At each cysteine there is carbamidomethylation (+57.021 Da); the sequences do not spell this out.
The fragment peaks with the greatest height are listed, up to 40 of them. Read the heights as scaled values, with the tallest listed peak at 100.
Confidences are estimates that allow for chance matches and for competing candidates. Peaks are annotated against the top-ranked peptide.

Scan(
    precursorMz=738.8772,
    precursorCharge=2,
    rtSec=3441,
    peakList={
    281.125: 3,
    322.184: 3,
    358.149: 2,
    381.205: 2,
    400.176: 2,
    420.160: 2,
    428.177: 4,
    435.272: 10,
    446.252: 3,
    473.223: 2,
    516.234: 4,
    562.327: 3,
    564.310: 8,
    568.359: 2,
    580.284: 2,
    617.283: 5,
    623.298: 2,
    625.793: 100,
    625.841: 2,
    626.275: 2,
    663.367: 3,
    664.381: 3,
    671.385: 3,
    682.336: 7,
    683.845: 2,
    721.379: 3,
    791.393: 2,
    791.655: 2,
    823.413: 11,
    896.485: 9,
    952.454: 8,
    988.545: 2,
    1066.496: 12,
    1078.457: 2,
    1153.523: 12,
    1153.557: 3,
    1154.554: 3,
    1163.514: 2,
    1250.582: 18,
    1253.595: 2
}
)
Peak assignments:
m/z 322.184: y2
m/z 435.272: y3
m/z 564.310: y4
m/z 823.413: y6
m/z 952.454: y7
m/z 1066.496: y8
m/z 1153.523: y9
m/z 1250.582: y10
m/z 625.793: y10++
m/z 682.336: y11++
m/z 617.283: y10-NH3++
m/z 428.177: internal PSNE
Hits: {"LLPSNECVELFR": 0.99}
Modifications: only the fixed ones
Elemental formula: C65H105N17O20S
Theoretical neutral mass: 1475.7443 Da
Precursor mass error: -3.0 ppm
Backbone bonds with an ion: 9 of 11
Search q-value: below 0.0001
From protein: Interferon regulatory factor 9 (IRF9, Q00978)
Position in protein: 313-324
Protein's organism: Homo sapiens
Precursor neutral mass: 1475.740 Da

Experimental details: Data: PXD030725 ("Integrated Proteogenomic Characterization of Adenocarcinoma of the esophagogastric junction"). The sample material stems from Homo sapiens. Recorded for this sample: material: esophagogastric junction tissue. Digested with trypsin. Data acquired on autoflex.